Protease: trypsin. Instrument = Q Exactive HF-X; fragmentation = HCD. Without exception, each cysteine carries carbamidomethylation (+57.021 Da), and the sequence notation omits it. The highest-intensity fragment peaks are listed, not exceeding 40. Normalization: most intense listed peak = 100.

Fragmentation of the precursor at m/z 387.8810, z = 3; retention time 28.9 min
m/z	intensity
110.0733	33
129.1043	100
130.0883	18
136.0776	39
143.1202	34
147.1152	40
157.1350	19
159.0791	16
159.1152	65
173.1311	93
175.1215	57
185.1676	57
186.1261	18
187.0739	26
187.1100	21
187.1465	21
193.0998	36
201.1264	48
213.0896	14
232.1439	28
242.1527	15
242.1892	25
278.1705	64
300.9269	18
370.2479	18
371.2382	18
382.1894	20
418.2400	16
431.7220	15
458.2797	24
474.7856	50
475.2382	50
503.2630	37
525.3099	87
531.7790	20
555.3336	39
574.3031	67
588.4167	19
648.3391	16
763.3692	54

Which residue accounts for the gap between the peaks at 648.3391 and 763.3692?
The two peaks differ by 115.0301; this matches aspartate (D), residue mass 115.0269.

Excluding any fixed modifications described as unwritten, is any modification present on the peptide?
Yes, report deamidation on N9.

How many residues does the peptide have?
10 amino acid residues.

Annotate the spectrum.
y1 at 175.1215 | a2 at 185.1676 | y6 at 763.3692 | y8^2 at 475.2382 | y6^2 at 382.1894 | y9^2 at 531.7790 | y5 at 648.3391 | y3 at 418.2400 | y7^2 at 431.7220

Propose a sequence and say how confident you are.
VLSVDTEKN(+0.98)R - confident